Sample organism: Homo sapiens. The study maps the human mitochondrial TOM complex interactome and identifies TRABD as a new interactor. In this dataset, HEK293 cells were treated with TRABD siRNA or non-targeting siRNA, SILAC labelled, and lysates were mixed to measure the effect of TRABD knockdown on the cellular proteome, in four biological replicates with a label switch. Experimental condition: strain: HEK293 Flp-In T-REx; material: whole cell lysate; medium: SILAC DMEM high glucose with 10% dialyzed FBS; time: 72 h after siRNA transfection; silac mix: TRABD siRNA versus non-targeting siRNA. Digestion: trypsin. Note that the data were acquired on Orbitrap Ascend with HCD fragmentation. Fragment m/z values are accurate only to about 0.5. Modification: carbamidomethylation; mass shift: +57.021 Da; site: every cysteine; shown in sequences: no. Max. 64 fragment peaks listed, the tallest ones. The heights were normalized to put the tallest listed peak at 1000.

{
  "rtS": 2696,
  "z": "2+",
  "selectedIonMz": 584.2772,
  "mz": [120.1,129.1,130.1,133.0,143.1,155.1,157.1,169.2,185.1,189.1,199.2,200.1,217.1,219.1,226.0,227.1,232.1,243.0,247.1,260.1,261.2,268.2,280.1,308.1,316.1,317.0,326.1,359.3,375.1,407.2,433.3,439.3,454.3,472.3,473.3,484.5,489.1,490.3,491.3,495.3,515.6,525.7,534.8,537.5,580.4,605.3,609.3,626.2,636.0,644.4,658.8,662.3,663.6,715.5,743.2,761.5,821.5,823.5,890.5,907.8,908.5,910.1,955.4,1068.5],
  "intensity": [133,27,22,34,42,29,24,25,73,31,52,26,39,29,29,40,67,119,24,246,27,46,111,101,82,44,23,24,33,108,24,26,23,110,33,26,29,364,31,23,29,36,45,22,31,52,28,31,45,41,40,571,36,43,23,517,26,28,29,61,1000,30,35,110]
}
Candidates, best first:
1. VCFVGDGFTR[Label:13C(6)15N(4)] | 0.99
Mods: a heavy SILAC label on R10
Elemental formula: C45[13C]6H76N10[15N]4O15S
Share of listed intensity explained: 69%
Cleavages seen: 8 of 9
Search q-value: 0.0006
Protein: Ribosome biogenesis protein NSA2 homolog (NSA2, O95478)
Organism: Homo sapiens
Precursor neutral mass: 1166.540 Da
Order taken from the database: F8-T9
Interpreted peaks: 185.1 y1, 433.3 y3, 490.3 y4, 605.3 y5, 662.3 y6, 761.5 y7, 908.5 y8, 1068.5 y9, 534.8 y9^2, 260.1 b2, 407.2 b3, 268.2 y2-H2O, 472.3 y4-H2O, 890.5 y8-H2O, 243.0 b2-NH3, 232.1 a2, 955.4 a9, 120.1 imm(F), 491.3 y4+i